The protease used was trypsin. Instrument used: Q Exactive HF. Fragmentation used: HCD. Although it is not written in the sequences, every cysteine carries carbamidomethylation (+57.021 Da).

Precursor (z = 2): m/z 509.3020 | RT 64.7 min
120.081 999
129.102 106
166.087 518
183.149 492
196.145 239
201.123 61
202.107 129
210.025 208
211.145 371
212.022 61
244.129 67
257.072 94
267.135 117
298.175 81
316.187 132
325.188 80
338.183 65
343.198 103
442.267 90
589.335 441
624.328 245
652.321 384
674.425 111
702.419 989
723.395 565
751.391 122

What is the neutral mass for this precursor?
Take the m/z, subtract 1.00728, multiply what remains by 2, and you get 1016.589 Da.

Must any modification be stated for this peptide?
No modification to report.

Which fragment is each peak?
120.081 -> F immonium; 183.149 -> internal LP-CO; 201.123 -> y2-H2O; 211.145 -> internal LP; 244.129 -> b2; 298.175 -> y3-H2O; 316.187 -> y3; 325.188 -> b3-H2O; 343.198 -> b3; 442.267 -> b4; 589.335 -> b5; 674.425 -> a6; 702.419 -> b6

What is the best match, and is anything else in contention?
{"KDVVFLPIS": "very strong"}

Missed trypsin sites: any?
1 skipped, after K1.

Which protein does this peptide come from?
T10O22.4 (Q9LM39), residues 319 to 327 (shared; other genes: 4).